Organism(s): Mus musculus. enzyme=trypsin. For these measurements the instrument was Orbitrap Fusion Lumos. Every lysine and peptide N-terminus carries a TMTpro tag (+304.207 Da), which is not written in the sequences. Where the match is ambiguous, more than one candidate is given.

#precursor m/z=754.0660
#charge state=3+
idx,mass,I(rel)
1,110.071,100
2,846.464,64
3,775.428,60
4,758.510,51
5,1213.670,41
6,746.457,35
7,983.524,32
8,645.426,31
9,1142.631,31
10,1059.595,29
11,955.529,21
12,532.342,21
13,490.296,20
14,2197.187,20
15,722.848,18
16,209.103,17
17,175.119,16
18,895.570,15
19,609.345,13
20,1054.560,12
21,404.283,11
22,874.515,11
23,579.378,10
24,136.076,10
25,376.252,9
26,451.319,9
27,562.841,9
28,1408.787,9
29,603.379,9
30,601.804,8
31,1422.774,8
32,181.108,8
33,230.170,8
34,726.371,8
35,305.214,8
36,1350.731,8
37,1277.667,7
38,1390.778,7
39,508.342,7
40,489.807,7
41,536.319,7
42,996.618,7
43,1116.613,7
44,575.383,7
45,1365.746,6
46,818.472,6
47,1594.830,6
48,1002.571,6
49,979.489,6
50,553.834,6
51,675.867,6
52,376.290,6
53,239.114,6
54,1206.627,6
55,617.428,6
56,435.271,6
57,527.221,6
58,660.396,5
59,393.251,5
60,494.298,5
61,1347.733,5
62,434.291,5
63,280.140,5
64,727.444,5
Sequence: ANIGDAHAM(ox)GQQPITFLR, confident
Mods: oxidation on M9
Molecular formula: C92[13C]7H159N27[15N]2O29S
Calculated mass: 2259.1755 Da
Share of listed intensity explained: 61%
Bonds covered: 15 of 17
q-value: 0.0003
Source protein: Alanine aminotransferase 2 (Gpt2, Q8BGT5)
Measured neutral mass: 2259.176 Da
Stretches of unproven order: P13-I14, F16-L17
Fragment ions:
- y1+, 175.119
- y3+, 435.271
- y4+, 536.319
- y6+, 746.457
- y7+, 874.515
- y8+, 1002.571
- y9+, 1059.595
- y10+, 1206.627
- y11+, 1277.667
- b1+, 376.252
- b2+, 490.296
- b3+, 603.379
- b4+, 660.396
- b5+, 775.428
- b6+, 846.464
- b7+, 983.524
- b8+, 1054.560
- y10-CH4SO+, 1142.631
- y11-CH4SO+, 1213.670
- y12-CH4SO+, 1350.731
- a3+, 575.383
- a6+, 818.472
- a7+, 955.529
- int. AH-CO, 181.108
- int. AH, 209.103
- int. AHA, 280.140
- immonium H, 110.071
- intact tag, 305.214